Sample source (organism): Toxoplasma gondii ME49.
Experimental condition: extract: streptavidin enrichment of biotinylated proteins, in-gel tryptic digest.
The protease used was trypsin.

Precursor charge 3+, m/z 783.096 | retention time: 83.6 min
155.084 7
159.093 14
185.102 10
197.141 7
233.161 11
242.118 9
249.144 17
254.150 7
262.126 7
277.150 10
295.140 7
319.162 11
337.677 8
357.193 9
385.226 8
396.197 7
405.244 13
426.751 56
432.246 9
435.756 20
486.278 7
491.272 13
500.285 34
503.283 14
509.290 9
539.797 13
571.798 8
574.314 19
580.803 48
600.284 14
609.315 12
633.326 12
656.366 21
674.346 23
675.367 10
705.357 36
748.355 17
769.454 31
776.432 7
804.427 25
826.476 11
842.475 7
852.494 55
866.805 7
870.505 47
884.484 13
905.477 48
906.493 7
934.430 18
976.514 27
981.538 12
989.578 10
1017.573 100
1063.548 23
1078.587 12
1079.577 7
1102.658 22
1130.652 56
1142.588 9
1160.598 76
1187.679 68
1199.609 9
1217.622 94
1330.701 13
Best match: RLSELGITFIGPSATVMAALGDK - 0.99
Mods: none | Intensity explained: 74% | Bond coverage: 15 of 22 | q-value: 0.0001 | From protein: Acetyl-CoA carboxylase ACC1 (ACC1, S8FE00) | Precursor neutral mass: 2346.266 Da
Peak identities:
- 1017.57: b9
- 1217.62: y13
- 1160.60: y12
- 1187.68: b11
- 1130.65: b10
- 426.75: b8-H2O++
- 852.49: b8-H2O
- 580.80: y12++
- 905.48: y9
- 870.51: b8
- 705.36: y7
- 500.29: b9-H2O++
- 769.45: b7
- 976.51: y10
- 804.43: y8
- 1063.55: y11
- 1102.66: a10
- 656.37: b6
- 435.76: b8++
- 574.31: y6
- 503.28: y5
- 1330.70: y14
- 609.32: y13++
- 319.16: y3
- 989.58: a9
- 1142.59: y12-H2O
- 432.25: y4
- 509.29: b9++
- 1199.61: y13-H2O
- 571.80: y12-H2O++